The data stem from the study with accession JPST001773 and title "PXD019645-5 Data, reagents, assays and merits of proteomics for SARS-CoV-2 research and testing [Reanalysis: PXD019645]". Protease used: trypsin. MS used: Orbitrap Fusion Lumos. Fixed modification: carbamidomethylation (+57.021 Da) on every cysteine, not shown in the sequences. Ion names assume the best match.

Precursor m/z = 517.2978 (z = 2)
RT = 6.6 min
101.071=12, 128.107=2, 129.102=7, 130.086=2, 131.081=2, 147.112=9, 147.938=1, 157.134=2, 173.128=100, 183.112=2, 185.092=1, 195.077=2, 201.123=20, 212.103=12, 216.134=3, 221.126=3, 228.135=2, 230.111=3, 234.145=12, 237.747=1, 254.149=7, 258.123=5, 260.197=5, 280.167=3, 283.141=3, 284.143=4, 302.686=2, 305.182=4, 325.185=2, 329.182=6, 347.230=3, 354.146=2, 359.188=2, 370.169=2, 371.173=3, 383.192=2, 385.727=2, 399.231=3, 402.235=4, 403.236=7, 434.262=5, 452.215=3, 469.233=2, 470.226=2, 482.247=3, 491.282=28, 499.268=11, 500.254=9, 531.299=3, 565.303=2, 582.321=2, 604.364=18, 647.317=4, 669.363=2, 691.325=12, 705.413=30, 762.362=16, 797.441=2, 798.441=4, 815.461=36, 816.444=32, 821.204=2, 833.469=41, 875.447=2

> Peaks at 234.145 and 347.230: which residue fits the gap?
The peaks are 113.085 apart, matching leucine or isoleucine (L/I) with residue mass 113.084.

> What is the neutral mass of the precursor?
The m/z less the proton mass (1.00728), all multiplied by 2, is 1032.581 Da.

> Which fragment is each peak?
{"y1": 147.11, "y2": 234.15, "y3": 347.23, "y4": 434.26, "y5": 491.28, "y6": 604.36, "y6^2+": 302.69, "y7": 705.41, "y8": 833.47, "b2": 201.12, "b3": 329.18, "y1-H2O": 129.10, "y1-NH3": 130.09, "y2-H2O": 216.13, "y8-H2O": 815.46, "y8-NH3": 816.44, "b2-H2O": 183.11, "b6-H2O": 582.32, "a2": 173.13, "int QT-H2O": 212.10, "int VQ": 228.14, "int QT": 230.11, "imm(Q)": 101.07}

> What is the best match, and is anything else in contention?
TVQTLGSLSK
Match confidence: 99%

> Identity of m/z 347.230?
What appears at m/z 347.230 is y3, namely the last 3 residues (LSK), charge 1+.

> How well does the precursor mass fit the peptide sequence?
From the calculated m/z, 517.2980, an error of -0.5 ppm follows.